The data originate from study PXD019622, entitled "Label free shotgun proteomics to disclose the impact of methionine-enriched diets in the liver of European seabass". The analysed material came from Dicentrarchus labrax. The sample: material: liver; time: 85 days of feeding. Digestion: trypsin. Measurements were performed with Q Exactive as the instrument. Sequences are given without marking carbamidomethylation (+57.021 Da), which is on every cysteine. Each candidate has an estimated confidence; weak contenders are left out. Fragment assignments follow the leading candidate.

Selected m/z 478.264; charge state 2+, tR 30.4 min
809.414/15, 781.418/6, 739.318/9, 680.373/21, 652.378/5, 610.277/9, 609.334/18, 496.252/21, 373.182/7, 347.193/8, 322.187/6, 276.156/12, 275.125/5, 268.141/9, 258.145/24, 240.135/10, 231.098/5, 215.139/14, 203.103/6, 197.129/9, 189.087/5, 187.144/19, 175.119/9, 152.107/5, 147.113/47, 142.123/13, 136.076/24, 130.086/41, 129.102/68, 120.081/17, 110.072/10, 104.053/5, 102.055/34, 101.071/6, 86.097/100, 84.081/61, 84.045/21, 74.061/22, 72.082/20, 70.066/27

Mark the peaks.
{"147.113": "y1+", "276.156": "y2+", "347.193": "y3+", "268.141": "b2+", "496.252": "b4+", "609.334": "b5+", "680.373": "b6+", "809.414": "b7+", "129.102": "y1-H2O+", "130.086": "y1-NH3+", "258.145": "y2-H2O+", "84.045": "a1+", "652.378": "a6+", "781.418": "a7+", "72.082": "V immonium", "84.081": "K-NH3 immonium", "86.097": "L/I immonium", "101.071": "Q immonium", "102.055": "E immonium"}

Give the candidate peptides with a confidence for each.
  [-17.0265]-QRVELAEK - 0.99

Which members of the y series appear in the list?
y1, y2 and y3.